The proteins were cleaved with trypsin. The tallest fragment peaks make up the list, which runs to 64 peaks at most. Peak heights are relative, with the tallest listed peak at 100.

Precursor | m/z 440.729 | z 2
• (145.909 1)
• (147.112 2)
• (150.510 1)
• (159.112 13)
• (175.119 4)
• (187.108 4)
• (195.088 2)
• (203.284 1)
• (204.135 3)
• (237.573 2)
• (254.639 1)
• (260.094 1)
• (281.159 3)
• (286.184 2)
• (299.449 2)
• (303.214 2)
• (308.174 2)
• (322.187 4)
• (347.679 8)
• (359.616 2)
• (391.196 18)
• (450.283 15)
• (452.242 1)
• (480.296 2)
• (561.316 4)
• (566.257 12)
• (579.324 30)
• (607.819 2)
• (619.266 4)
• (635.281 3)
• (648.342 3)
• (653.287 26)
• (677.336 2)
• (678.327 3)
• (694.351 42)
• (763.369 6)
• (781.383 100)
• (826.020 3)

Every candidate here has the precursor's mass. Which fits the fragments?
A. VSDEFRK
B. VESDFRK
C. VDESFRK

Selected: A, VSDEFRK.

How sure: firm
Peak identities: {"147.112": "y1+", "159.112": "a2+", "187.108": "b2+", "281.159": "y4-H2O++", "286.184": "y2-NH3+", "303.214": "y2+", "347.679": "y5++", "391.196": "y6++", "450.283": "y3+", "561.316": "y4-H2O+", "579.324": "y4+", "694.351": "y5+", "763.369": "y6-H2O+", "781.383": "y6+"}